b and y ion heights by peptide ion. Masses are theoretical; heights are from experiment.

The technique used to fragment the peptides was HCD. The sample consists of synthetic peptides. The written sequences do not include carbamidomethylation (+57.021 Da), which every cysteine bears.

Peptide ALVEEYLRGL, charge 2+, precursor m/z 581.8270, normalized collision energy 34
132.102 <2> y1
185.128 <98> b2
189.123 <4> y2
284.197 <15> b3
311.190 <1> y5++
345.224 <18> y3
413.239 <3> b4
458.309 <17> y4
489.766 <1> y8++
621.372 <37> y5
750.414 <62> y6
879.457 <100> y7
974.531 <2> b8
978.525 <59> y8
1091.609 <1> y9

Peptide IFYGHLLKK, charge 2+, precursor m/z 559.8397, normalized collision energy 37
147.113 <38> y1
261.160 <45> b2
275.208 <25> y2
319.721 <8> y5++
348.232 <8> y6++
388.292 <23> y3
429.763 <26> y7++
481.245 <2> b4
501.376 <27> y4
503.298 <31> y8++
618.303 <49> b5
638.435 <20> y5
695.456 <62> y6
731.388 <47> b6
844.472 <4> b7
858.520 <100> y7
972.567 <1> b8
1005.588 <46> y8

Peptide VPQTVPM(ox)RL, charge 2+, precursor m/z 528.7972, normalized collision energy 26
197.128 <7> b2
266.649 <4> y4++
325.187 <3> b3
426.235 <4> b4
430.737 <5> y7++
479.263 <100> y8++
525.303 <7> b5
532.291 <28> y4
631.360 <9> y5
732.407 <20> y6
860.466 <19> y7
957.519 <4> y8

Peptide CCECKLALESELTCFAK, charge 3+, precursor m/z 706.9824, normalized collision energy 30
147.113 <19> y1
218.150 <9> y2
321.069 <23> b2
365.218 <11> y3
369.622 <4> b5++
426.164 <21> b6++
450.111 <15> b3
461.683 <36> b7++
518.225 <15> b8++
525.249 <27> y4
582.746 <13> b9++
610.142 <15> b4
626.297 <63> y5
690.783 <9> b11++
738.237 <10> b5
739.381 <64> y6
835.418 <8> y14++
851.321 <11> b6
868.423 <30> y7
899.939 <13> y15++
922.358 <44> b7
955.455 <100> y8
1035.442 <19> b8
1084.498 <63> y9
1164.485 <8> b9
1197.582 <23> y10
1268.619 <15> y11

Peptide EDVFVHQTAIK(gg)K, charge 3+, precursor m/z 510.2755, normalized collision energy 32
147.113 <10> y1
245.077 <20> b2
251.671 <1> y3++
344.145 <3> b3
389.251 <40> y2
401.743 <1> y6++
470.272 <100> y7++
491.214 <1> b4
502.335 <23> y3
519.806 <43> y8++
573.372 <19> y4
593.341 <74> y9++
642.875 <21> y10++
674.420 <32> y5
700.388 <10> y11++
802.478 <32> y6
939.537 <14> y7
1038.605 <3> y8

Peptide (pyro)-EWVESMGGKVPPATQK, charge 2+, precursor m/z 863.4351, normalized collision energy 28
147.113 <16> y1
275.171 <6> y2
376.219 <8> y3
397.187 <26> b3
526.230 <12> b4
544.309 <9> y5
600.824 <15> y12++
613.262 <10> b5
641.362 <100> y6
665.345 <16> y13++
714.879 <5> y14++
740.430 <10> y7
858.345 <5> b8
925.547 <6> y9
982.568 <23> y10
1085.508 <44> b10
1113.609 <7> y11
1182.561 <6> b11
1200.641 <13> y12
1329.683 <5> y13
1350.651 <4> b13
1579.757 <3> b15

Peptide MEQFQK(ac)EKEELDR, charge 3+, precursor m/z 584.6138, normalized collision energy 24
175.119 <5> y1
261.090 <26> b2
389.149 <9> b3
395.209 <4> y6++
403.230 <2> y3
459.730 <3> y7++
532.273 <3> y4
544.783 <10> y8++
546.263 <3> b8++
608.812 <15> y9++
661.315 <4> y5
682.346 <61> y10++
746.376 <100> y11++
789.410 <2> y6
810.897 <65> y12++
918.453 <2> y7

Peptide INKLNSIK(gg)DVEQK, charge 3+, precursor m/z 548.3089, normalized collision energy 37
147.113 <54> y1
228.134 <30> b2
275.171 <51> y2
356.229 <52> b3
404.214 <30> y3
430.727 <10> y6++
469.313 <25> b4
503.282 <69> y4
618.309 <88> y5
670.388 <39> b6
708.396 <22> y11++
748.907 <11> b12++
765.418 <21> y12++
860.447 <100> y6
973.531 <19> y7
1060.563 <34> y8
1174.606 <44> y9
1287.690 <26> y10

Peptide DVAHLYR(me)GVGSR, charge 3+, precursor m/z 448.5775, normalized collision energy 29
175.119 <2> y1
215.103 <14> b2
286.140 <1> b3
319.172 <1> y3
323.193 <2> y6++
404.725 <16> y7++
423.199 <3> b4
435.235 <1> b7++
461.267 <49> y8++
475.262 <4> y5
529.796 <49> y9++
536.283 <2> b5
541.791 <1> b10++
565.315 <100> y10++
614.849 <1> y11++

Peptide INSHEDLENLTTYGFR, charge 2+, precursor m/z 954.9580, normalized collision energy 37
175.119 <53> y1
228.134 <31> b2
315.166 <8> b3
322.187 <10> y2
379.209 <38> y3
452.225 <25> b4
542.272 <34> y4
581.268 <26> b5
643.320 <35> y5
696.295 <43> b6
744.367 <50> y6
797.878 <13> y13++
809.379 <9> b7
841.394 <4> y14++
857.452 <40> y7
938.421 <17> b8
971.495 <82> y8
1052.464 <5> b9
1100.537 <84> y9
1213.621 <82> y10
1328.648 <100> y11
1457.691 <83> y12
1594.750 <7> y13
1681.782 <9> y14